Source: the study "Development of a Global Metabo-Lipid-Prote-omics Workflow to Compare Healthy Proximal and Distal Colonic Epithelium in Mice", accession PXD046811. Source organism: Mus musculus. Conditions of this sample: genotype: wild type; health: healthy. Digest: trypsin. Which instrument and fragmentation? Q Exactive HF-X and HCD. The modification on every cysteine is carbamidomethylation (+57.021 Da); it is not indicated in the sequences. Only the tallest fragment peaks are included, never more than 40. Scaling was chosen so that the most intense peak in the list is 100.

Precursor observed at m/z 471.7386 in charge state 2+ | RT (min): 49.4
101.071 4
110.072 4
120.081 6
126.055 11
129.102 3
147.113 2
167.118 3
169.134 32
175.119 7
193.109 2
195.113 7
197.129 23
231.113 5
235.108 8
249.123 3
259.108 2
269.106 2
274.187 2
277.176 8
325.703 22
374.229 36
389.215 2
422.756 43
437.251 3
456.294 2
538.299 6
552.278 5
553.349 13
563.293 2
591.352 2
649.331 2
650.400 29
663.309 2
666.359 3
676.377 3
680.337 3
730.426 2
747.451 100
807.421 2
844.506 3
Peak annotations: 175.119 y_1, 538.299 y_4, 120.081 immonium F, 101.071 immonium Q, 666.359 y_5, 249.123 a_2, 437.251 y_3, 649.331 y_5-NH3, 274.187 y_2, 259.108 b_2-H2O
Ranked matches:
  EFQTYVR | fairly high
Modifications: none
Elemental formula: C43H63N11O13
Monoisotopic mass: 941.4607 Da
Explained intensity: 9%
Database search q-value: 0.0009
From protein: AP-3 complex subunit beta-1 (Ap3b1, Q9Z1T1)
Protein positions: 409-415
Protein's organism: Mus musculus